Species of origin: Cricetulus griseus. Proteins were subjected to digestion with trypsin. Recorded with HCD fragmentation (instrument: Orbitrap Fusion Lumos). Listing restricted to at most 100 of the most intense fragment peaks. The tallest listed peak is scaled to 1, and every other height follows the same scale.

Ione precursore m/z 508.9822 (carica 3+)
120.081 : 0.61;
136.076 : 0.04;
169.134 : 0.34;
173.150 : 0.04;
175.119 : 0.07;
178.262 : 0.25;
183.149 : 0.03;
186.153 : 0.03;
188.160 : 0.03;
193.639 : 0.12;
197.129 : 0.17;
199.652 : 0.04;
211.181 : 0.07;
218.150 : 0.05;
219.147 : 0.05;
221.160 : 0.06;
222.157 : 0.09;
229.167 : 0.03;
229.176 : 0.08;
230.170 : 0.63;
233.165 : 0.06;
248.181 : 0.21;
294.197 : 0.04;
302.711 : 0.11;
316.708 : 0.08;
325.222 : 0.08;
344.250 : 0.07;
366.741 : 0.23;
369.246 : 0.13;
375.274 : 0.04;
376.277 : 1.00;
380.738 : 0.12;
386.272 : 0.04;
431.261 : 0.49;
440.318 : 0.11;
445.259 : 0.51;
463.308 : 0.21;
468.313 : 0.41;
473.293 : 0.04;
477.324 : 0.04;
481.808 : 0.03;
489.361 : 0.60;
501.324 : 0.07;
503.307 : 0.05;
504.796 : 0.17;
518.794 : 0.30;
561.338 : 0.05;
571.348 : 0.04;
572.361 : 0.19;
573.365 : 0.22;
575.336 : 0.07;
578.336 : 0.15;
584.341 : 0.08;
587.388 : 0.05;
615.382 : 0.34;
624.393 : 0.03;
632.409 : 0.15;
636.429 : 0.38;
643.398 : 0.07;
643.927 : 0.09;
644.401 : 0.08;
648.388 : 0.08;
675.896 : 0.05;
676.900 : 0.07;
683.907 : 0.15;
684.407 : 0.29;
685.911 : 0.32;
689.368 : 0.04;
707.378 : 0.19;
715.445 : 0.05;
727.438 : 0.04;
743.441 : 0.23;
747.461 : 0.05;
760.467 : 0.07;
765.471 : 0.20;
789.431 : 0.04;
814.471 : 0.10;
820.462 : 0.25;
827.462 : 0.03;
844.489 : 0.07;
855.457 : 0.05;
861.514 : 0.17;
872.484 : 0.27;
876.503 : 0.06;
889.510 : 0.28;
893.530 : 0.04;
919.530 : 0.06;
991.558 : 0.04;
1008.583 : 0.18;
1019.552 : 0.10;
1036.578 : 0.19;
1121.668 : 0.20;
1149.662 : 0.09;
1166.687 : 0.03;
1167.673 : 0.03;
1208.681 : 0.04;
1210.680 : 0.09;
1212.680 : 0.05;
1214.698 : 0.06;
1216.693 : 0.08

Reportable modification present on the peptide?
Yes. Present: a TMT 6/10/11-plex tag on the N-terminus and a TMT 6/10/11-plex tag on K8.

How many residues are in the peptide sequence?
8 amino acid residues.

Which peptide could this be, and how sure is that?
(+229.16)-RVFQEFIK(+229.16), probability 0.99

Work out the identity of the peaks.
376.28 -> y1 | 489.36 -> y2 | 636.43 -> y3 | 765.47 -> y4 | 893.53 -> y5 | 386.27 -> b1 | 193.64 -> b1^2+ | 632.41 -> b3 | 316.71 -> b3^2+ | 760.47 -> b4 | 380.74 -> b4^2+ | 889.51 -> b5 | 445.26 -> b5^2+ | 1036.58 -> b6 | 518.79 -> b6^2+ | 1149.66 -> b7 | 575.34 -> b7^2+ | 747.46 -> y4-18 | 876.50 -> y5-17 | 561.34 -> y7-18^2+ | 468.31 -> b2-17 | 615.38 -> b3-17 | 743.44 -> b4-17 | 872.48 -> b5-17 | 1019.55 -> b6-17 | 861.51 -> a5 | 1008.58 -> a6 | 1121.67 -> a7 | 503.31 -> precursor-17^3+ | 120.08 -> imm F | 230.17 -> intact tag